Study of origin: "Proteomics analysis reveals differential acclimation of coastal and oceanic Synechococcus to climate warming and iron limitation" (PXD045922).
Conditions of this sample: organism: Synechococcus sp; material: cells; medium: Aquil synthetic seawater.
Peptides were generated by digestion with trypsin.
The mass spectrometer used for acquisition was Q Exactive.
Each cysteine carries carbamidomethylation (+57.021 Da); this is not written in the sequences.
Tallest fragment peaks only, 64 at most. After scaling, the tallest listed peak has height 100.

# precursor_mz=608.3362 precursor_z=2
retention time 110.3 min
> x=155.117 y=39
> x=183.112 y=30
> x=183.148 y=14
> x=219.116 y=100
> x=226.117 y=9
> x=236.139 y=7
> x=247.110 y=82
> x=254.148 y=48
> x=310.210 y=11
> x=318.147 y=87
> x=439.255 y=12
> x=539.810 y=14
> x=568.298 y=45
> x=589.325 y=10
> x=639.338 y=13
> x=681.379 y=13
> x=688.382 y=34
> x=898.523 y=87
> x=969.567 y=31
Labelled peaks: y5 at 589.325, y6 +V at 688.382, y8 +PI at 898.523, y9 +A at 969.567, b2 +M[Oxidation]V at 247.110, b3 +A at 318.147, b2-CH4SO at 183.112, b3-CH4SO at 254.148, a2 at 219.116, int. PIV at 310.210, int. PIVE at 439.255, int. PIVEE at 568.298, int. PIVEEI at 681.379
Ranking:
- M[Oxidation]VAPIVEEIAK	fairly confident, 90%
PTMs: oxidation on M1
Calculated monoisotopic mass: 1214.6581 Da
Precursor error: -0.2 ppm
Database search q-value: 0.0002
Measured neutral mass: 1214.658 Da
Residues whose order the peaks leave open: M1-V2, P4-I5, E7-K11